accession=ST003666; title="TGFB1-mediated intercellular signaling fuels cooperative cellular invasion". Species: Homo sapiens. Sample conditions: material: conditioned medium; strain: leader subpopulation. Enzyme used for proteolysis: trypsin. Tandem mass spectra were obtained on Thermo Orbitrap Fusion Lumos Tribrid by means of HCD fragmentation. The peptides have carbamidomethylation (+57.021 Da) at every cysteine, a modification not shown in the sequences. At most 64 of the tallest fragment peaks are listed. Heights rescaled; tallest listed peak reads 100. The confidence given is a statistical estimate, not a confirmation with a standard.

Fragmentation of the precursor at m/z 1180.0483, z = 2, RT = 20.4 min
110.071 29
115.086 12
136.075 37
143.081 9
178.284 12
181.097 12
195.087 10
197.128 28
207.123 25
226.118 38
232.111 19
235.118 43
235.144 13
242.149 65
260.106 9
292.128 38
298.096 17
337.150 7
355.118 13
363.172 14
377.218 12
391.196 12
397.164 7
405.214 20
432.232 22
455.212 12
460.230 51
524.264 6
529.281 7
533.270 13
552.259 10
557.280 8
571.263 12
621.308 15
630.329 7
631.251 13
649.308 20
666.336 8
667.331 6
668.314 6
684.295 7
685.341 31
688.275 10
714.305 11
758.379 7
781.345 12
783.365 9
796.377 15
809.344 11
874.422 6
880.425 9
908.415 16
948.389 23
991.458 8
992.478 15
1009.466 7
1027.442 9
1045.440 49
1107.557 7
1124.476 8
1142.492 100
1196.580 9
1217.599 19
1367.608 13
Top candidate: AAVYQPQPHPQPPPYGHCVTD
Conf.: confident, 99%
Modifications: only the fixed ones; Precursor mass error: -1.3 ppm; Bonds covered: 12 of 20
What each peak is:
110.071 29 Imm-H
115.086 12 a2
136.075 37 Imm-Y
143.081 9 b2
178.284 12 ?
181.097 12 ?
195.087 10 GH internal
197.128 28 ?
207.123 25 PH-CO internal
226.118 38 QP internal
232.111 19 CV-CO internal
235.118 43 PH internal
235.144 13 ?
242.149 65 b3
260.106 9 CV internal
292.128 38 YQ internal
298.096 17 HC internal
337.150 7 ?
355.118 13 GHC internal
363.172 14 ?
377.218 12 a4
391.196 12 VYQ internal
397.164 7 HCV internal
405.214 20 b4
432.232 22 ?
455.212 12 ?
460.230 51 PQPH internal
524.264 6 ?
529.281 7 ?
533.270 13 b5
552.259 10 PPYGH internal
557.280 8 PQPHP internal
571.263 12 ?
621.308 15 ?
630.329 7 b6
631.251 13 y5
649.308 20 b12-NH3++
666.336 8 ?
667.331 6 ?
668.314 6 ?
684.295 7 y12++
685.341 31 PQPHPQ internal
688.275 10 y6
714.305 11 PYGHCV internal
758.379 7 b7
781.345 12 ?
783.365 9 ?
796.377 15 ?
809.344 11 ?
874.422 6 ?
880.425 9 ?
908.415 16 ?
948.389 23 y8
991.458 8 ?
992.478 15 b9
1009.466 7 ?
1027.442 9 y9-H2O
1045.440 49 y9
1107.557 7 ?
1124.476 8 y10-H2O
1142.492 100 y10
1196.580 9 ?
1217.599 19 b11
1367.608 13 y12